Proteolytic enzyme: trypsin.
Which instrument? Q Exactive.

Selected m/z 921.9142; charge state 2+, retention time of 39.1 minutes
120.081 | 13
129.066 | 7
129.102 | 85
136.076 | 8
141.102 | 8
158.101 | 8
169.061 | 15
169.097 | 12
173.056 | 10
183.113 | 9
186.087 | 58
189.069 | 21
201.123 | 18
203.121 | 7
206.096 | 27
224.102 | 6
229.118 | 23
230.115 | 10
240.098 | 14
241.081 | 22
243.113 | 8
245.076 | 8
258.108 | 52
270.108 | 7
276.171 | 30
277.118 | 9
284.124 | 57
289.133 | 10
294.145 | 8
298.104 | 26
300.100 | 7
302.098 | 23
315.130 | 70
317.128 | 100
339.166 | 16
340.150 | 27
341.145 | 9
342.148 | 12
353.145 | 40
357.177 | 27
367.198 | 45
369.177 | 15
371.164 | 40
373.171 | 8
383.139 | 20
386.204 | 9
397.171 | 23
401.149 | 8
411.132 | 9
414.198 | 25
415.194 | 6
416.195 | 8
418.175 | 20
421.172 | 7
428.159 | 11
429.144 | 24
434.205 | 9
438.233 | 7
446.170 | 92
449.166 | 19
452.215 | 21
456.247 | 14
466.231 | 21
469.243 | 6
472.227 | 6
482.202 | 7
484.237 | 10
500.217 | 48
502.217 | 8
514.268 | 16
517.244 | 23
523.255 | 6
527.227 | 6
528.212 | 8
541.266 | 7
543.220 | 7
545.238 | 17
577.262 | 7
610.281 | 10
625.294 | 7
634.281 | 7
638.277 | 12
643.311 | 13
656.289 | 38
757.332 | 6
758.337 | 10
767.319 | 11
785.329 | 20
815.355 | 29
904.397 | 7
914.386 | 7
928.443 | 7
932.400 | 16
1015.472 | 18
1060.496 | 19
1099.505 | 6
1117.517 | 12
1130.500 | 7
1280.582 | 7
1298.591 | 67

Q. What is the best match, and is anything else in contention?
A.
1. MGQEVPADSIGDEFKGY [99%]

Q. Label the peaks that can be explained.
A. {"367.20": "y3", "514.27": "y4", "643.31": "y5", "758.34": "y6", "815.36": "y7", "928.44": "y8", "1015.47": "y9", "1130.50": "y10", "1298.59": "y12", "189.07": "b2", "317.13": "b3", "446.17": "b4", "545.24": "b5", "625.29": "y5-H2O", "1280.58": "y12-H2O", "300.10": "b3-NH3", "428.16": "b4-H2O", "429.14": "b4-NH3", "527.23": "b5-H2O", "528.21": "b5-NH3", "289.13": "a3", "418.18": "a4", "517.24": "a5", "284.12": "int. PAD", "302.10": "int. GDE", "315.13": "int. GQE", "339.17": "int. QEV-H2O", "357.18": "int. QEV", "373.17": "int. DSIG", "414.20": "int. GQEV", "449.17": "int. GDEF", "484.24": "int. PADSI", "541.27": "int. PADSIG", "120.08": "imm F", "136.08": "imm Y"}

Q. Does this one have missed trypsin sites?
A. n = 1; after K15.

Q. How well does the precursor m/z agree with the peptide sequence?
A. Since the calculated m/z is 921.9144, the error works out to -0.2 ppm.

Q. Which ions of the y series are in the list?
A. y3, y4, y5, y6, y7, y8, y9, y10 and y12.